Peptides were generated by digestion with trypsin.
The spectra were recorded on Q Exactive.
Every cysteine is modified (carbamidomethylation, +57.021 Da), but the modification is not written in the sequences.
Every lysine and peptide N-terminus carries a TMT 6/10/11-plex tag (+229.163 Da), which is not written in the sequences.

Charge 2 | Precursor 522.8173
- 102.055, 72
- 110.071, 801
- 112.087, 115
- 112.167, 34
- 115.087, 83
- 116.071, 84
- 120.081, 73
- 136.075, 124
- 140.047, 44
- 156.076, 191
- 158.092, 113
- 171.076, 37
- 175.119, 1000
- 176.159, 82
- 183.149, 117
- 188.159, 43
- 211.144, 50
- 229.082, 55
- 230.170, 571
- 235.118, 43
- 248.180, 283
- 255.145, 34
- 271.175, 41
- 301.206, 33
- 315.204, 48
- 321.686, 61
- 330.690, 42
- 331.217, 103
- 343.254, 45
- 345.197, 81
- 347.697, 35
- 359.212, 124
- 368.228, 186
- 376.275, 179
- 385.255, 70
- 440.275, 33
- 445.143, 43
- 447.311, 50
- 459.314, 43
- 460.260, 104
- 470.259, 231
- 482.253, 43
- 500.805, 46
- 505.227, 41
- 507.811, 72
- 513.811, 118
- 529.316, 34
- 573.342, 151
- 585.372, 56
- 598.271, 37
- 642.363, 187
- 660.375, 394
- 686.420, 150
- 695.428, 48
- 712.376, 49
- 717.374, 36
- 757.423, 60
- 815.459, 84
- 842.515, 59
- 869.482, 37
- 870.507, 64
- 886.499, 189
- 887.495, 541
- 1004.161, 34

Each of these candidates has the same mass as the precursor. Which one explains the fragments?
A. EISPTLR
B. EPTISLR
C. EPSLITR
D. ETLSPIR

D

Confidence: 0.98
Assigned peaks: 175.119 [y_1], 230.170 [cleaved tag], 660.375 [b_4], 642.363 [b_4-H2O], 368.228 [y_3-NH3], 573.342 [b_3], 686.420 [y_6], 359.212 [b_1], 513.811 [p-H2O 2+], 112.087 [imm. R-NH3], 158.092 [y_1-NH3], 460.260 [b_2], 331.217 [a_1], 102.055 [imm. E], 385.255 [y_3], 870.507 [b_6], 757.423 [b_5], 842.515 [a_6], 585.372 [y_5], 271.175 [y_2-NH3]